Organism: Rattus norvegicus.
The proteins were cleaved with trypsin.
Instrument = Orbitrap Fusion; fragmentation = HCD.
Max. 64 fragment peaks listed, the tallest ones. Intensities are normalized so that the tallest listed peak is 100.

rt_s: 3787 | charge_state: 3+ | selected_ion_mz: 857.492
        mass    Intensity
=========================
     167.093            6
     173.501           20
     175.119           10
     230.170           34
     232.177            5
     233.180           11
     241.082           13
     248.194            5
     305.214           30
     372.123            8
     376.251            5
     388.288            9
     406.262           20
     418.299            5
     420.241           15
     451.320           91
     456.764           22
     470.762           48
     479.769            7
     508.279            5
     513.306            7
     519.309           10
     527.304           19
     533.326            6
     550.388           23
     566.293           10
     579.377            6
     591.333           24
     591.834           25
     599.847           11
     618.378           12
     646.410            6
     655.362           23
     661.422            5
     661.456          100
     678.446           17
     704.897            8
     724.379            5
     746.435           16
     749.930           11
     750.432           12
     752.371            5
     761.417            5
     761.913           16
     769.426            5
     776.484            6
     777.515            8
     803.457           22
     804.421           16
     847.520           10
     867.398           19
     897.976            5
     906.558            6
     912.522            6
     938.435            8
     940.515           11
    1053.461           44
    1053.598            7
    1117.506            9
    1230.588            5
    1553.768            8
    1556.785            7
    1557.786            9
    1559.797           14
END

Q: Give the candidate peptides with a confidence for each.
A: (+304.21)-DVVQGHLQQVQQEVQVK(+304.21)
ID confidence: 0.99

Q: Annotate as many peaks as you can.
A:
- y1, 451.320
- y2, 550.388
- y3, 678.446
- y4, 777.515
- y5, 906.558
- b1, 420.241
- b2, 519.309
- b3, 618.378
- b4, 746.435
- b5, 803.457
- b6, 940.515
- b6²⁺, 470.762
- b7, 1053.598
- b7²⁺, 527.304
- b8²⁺, 591.333
- b9²⁺, 655.362
- b10²⁺, 704.897
- y3-NH3, 661.422
- y10-H2O²⁺, 750.432
- a6, 912.522
- whole tag, 305.214
- b8²⁺ 13C, 591.834
Another precursor seems to contribute: (+304.21)-TC(+57.02)WDADPLK(+304.21), 2+, precursor 857.46. Ions: b2 566.293, y3 661.456, b3 752.371, y4 776.484, y5 847.520, b4 867.398, b5 938.435, b6 1053.461